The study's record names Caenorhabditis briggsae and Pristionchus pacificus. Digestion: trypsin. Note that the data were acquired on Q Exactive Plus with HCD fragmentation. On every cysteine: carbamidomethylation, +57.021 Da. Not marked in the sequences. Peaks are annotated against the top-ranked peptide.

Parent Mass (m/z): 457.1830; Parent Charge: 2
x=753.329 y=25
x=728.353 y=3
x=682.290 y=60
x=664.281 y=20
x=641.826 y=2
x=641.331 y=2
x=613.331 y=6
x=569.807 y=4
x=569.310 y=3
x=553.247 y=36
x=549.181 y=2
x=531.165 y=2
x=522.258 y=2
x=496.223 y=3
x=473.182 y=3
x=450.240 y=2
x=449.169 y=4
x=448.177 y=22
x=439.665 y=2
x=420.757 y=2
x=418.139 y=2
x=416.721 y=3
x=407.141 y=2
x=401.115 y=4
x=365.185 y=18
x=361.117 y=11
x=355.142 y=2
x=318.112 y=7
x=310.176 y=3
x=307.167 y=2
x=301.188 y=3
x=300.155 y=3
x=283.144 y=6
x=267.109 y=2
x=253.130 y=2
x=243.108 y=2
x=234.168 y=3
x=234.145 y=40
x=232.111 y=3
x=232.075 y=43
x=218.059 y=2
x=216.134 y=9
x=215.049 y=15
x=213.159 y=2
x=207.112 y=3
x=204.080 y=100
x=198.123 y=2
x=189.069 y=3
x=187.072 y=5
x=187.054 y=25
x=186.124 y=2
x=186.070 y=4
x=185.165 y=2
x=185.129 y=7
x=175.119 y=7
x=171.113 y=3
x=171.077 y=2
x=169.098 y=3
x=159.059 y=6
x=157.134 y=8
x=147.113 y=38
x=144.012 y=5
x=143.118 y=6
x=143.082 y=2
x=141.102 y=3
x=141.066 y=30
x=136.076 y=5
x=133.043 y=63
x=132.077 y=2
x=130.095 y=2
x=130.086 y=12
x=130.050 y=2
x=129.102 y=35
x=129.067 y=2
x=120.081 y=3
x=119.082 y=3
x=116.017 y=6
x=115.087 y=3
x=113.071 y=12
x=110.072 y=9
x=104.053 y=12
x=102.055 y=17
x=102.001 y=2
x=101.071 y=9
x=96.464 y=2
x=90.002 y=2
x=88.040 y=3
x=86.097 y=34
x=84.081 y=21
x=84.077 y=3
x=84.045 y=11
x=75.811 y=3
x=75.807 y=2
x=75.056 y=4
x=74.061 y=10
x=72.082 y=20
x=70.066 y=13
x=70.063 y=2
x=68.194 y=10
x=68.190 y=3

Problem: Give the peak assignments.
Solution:
- y1 +K, 147.113
- y2 +S, 234.145
- y3 +M, 365.185
- y4 +M, 496.223
- y5 +G, 553.247
- y6 +E, 682.290
- y7 +A, 753.329
- b2 +CA, 232.075
- b3 +E, 361.117
- b4 +G, 418.139
- b5 +M, 549.181
- y1-H2O, 129.102
- y1-NH3, 130.086
- y2-H2O, 216.134
- y6-H2O, 664.281
- b5-H2O, 531.165
- a1, 133.043
- a2, 204.080
- prec-H2O++, 448.177
- internal EG, 187.072
- internal GM, 189.069
- internal EGM, 318.112
- internal GMMS, 407.141
- E-H2O immonium, 84.045
- K-NH3 immonium, 84.081
- E immonium, 102.055
- M immonium, 104.053

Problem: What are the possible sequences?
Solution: {"CAEGMMSK": "99%"}

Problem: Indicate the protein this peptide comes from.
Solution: Unc-54 (WBGene00117763, A0A2A6B7G8, Pristionchus pacificus), residues 750 to 757.